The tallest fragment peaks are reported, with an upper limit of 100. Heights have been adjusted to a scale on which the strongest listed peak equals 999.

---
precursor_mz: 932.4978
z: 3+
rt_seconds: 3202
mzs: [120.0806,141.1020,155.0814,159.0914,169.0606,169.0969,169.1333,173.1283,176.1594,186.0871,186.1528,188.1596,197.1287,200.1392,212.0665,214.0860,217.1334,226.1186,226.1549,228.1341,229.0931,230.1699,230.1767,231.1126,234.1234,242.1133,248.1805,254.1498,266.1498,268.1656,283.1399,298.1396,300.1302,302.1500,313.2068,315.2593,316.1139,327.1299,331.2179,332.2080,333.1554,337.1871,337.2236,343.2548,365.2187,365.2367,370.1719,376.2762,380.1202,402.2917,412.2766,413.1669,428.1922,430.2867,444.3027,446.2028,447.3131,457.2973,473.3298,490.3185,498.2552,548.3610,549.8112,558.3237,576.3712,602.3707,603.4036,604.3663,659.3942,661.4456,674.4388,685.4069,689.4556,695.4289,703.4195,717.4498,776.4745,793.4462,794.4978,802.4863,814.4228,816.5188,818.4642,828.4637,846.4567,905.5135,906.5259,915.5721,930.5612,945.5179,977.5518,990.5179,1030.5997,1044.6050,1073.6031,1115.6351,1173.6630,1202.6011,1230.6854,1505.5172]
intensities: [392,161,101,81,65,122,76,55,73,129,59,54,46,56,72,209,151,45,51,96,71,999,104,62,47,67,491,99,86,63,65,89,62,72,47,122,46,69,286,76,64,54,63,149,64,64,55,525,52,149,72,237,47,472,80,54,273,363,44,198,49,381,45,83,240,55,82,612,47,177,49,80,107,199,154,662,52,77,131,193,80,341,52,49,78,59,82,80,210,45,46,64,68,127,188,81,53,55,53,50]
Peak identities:
* 120.0806 = imm. F
* 141.1020 = internal-AP-CO
* 169.0969 = internal-AP
* 186.0871 = internal-NA
* 229.0931 = internal-NN
* 230.1699 = intact tag
* 298.1396 = internal-PAE
* 300.1302 = internal-NNA
* 315.2593 = a1+
* 316.1139 = internal-AED
* 333.1554 = internal-GQF
* 343.2548 = b1+
* 376.2762 = y1+
* 413.1669 = internal-PAED
* 430.2867 = y2-NH3+
* 447.3131 = y2+
* 457.2973 = b2+
* 548.3610 = y3+
* 576.3712 = a3+
* 604.3663 = b3+
* 661.4456 = y4+
* 689.4556 = a4+
* 717.4498 = b4+
* 776.4745 = y5+
* 816.5188 = b5+
* 905.5135 = y6+
* 930.5612 = b6+
* 1044.6050 = b7+
* 1073.6031 = y8+
* 1115.6351 = b8+
Match: (tmt)-INFLVNNAGGQFM(ox)APAEDITAK(tmt)
Reliability: very strong
Modified residues: a TMT 6/10/11-plex tag on the N-terminus, oxidation on M13 and a TMT 6/10/11-plex tag on K22
Formula: C119[13C]8H201N29[15N]2O37S
Calculated mass: 2794.4729 Da
Precursor mass error: -0.5 ppm
Matched intensity: 56%
Backbone bonds with an ion: 15 of 21
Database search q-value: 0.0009
Protein: Peroxisomal trans-2-enoyl-CoA reductase (Pecr, Q9WVK3)
Location: 101-122
Taxon: Rattus norvegicus
Observed mass: 2794.472 Da
Stretches of unproven order: G9-A14, P15-A16

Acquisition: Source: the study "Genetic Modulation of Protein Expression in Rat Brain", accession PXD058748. In terms of species, the sample is from Rattus norvegicus. Conditions of this sample: material: whole brain. The peptides result from digestion with trypsin. Acquisition: HCD on Orbitrap Fusion.